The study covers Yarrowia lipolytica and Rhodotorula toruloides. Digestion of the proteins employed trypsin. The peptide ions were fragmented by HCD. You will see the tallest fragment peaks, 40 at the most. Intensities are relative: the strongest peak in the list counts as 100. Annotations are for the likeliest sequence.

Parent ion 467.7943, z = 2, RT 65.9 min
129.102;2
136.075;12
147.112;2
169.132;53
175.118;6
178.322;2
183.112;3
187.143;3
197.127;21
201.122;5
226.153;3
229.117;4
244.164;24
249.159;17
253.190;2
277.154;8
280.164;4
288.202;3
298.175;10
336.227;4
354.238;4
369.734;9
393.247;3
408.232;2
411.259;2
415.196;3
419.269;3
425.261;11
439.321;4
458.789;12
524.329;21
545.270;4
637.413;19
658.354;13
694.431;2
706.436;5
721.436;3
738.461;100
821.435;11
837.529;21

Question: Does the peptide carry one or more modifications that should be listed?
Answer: Nope.

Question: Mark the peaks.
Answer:
m/z 169.132: a2
m/z 175.118: y1
m/z 183.112: int(VT-H2O)
m/z 197.127: b2
m/z 201.122: int(VT)
m/z 280.164: b3-H2O
m/z 288.202: y2
m/z 298.175: b3
m/z 369.734: y6++
m/z 393.247: b4-H2O
m/z 408.232: y3-NH3
m/z 411.259: b4
m/z 419.269: y7++
m/z 425.261: y3
m/z 458.789: prec-H2O++
m/z 524.329: y4
m/z 637.413: y5
m/z 721.436: y6-NH3
m/z 738.461: y6
m/z 837.529: y7

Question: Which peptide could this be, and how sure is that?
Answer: PVTIVHIR
ID confidence: almost certain

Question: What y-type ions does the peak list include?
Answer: y1, y2, y3, y4, y5, y6 and y7.